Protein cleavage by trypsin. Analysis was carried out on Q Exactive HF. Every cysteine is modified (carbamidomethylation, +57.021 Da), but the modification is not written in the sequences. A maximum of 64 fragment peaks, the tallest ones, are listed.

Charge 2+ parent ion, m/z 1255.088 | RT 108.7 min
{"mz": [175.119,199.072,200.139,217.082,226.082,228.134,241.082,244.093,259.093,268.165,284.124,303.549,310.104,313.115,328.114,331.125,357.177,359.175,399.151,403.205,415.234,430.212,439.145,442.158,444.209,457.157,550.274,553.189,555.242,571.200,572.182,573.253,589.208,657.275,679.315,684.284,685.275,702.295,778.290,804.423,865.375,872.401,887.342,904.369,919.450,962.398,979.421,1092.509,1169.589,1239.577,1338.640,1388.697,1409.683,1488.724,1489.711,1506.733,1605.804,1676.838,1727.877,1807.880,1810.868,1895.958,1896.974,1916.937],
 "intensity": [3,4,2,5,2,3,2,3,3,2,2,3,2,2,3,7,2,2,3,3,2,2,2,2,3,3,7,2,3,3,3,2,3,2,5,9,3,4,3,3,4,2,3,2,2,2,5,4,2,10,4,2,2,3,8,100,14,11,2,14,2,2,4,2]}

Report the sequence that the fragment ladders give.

The precursor's neutral mass is 2508.161 Da, given m/z 1255.088 and charge 2+.

y fragments, read from the C-terminus, starting with one water and one proton (19.018):
y1 175.119: +156.101 = R
y(n) 403.205: +228.086 = a gap (could be M + P, or N + N, in either order)
y(n) 550.274: +147.069 = F
y(n) 679.315: +129.041 = E
y(n) 865.375: +186.060 = a gap (could be W, or A + D, or E + G, in either order)
y(n) 979.421: +114.046 = N
y(n) 1092.509: +113.088 = L/I
y(n) 1239.577: +147.068 = F
y(n) 1338.640: +99.063 = V
y(n) 1409.683: +71.043 = A
y(n) 1506.733: +97.050 = P
y(n) 1605.804: +99.071 = V
y(n) 1676.838: +71.034 = A
y(n) 1807.880: +131.042 = M
The whole peptide (MH+) lies 701.29 above the last y ion, matching residues not identified by this step

b ladder as read from the N-terminus, with a proton (1.007) as the base:
b2 259.093: +258.086 = possibly E + E
b(n) 589.208: +330.115 = residues not identified by this step
b(n) 702.295: +113.087 = L/I
b(n) 904.369: +202.074 = a gap (could be A + M, or D + S, in either order)

Together the steps give {258.086}{330.115}LMAVPAVFLN{186.060}EF{228.086}R, with each open stretch written as its mass. L = Leu or Ile.

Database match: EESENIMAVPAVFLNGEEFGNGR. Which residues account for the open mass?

EE accounts for the 258.086 gap (calc. 258.085).
SEN accounts for the 330.115 gap (calc. 330.118).
GE accounts for the 186.060 gap (calc. 186.064).
GNG accounts for the 228.086 gap (calc. 228.086).
Whole peptide: calculated 2508.159 Da, measured 2508.161.

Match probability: 0.99
Peak annotations: 175.119: y_1, 199.072: int ES-H2O, 200.139: int NI-CO, 217.082: int ES, 226.082: int EN-H2O, 228.134: int NI, 241.082: b_2-H2O, 244.093: int EN, 259.093: b_2, 268.165: int AVP, 313.115: int SEN-H2O, 328.114: b_3-H2O, 331.125: int SEN, 357.177: int ENI, 359.175: int NIM, 403.205: y_4, 415.234: int IMAV, 430.212: int NIMA, 444.209: int SENI, 457.157: b_4-H2O, 550.274: y_5, 571.200: b_5-H2O, 572.182: b_5-NH3, 589.208: b_5, 679.315: y_6, 684.284: b_6-H2O, 685.275: b_6-NH3, 702.295: b_6, 865.375: y_8, 887.342: b_8-NH3, 904.369: b_8, 962.398: y_9-NH3, 979.421: y_9, 1092.509: y_10, 1239.577: y_11, 1338.640: y_12, 1409.683: y_13, 1488.724: y_14-H2O, 1489.711: y_14-NH3, 1506.733: y_14, 1605.804: y_15, 1676.838: y_16, 1807.880: y_17